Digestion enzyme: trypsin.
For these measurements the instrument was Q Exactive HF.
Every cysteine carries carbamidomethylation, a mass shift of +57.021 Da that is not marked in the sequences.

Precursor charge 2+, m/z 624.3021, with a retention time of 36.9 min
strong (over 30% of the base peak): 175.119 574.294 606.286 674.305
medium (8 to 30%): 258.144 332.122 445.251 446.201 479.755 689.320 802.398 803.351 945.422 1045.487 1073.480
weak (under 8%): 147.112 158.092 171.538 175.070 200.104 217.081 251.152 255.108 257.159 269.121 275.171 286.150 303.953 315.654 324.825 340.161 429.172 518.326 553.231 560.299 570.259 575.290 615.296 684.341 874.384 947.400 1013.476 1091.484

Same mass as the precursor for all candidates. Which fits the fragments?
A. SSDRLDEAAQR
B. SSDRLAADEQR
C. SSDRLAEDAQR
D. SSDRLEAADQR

A, peptide SSDRLDEAAQR. Counting the matched b and y ions gives 13 for A, 8 for B, 9 for C and 8 for D.

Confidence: near certain, 99%
Fragment ions: 175.12 -> y(1), 445.25 -> y(4), 574.29 -> y(5), 689.32 -> y(6), 802.40 -> y(7), 479.76 -> y(8)^2, 175.07 -> b(2), 446.20 -> b(4), 674.31 -> b(6), 803.35 -> b(7), 874.38 -> b(8), 945.42 -> b(9), 1073.48 -> b(10), 158.09 -> y(1)-17, 286.15 -> y(2)-17, 429.17 -> b(4)-17, 1045.49 -> a(10), 615.30 -> p-18^2, 200.10 -> int(AQ)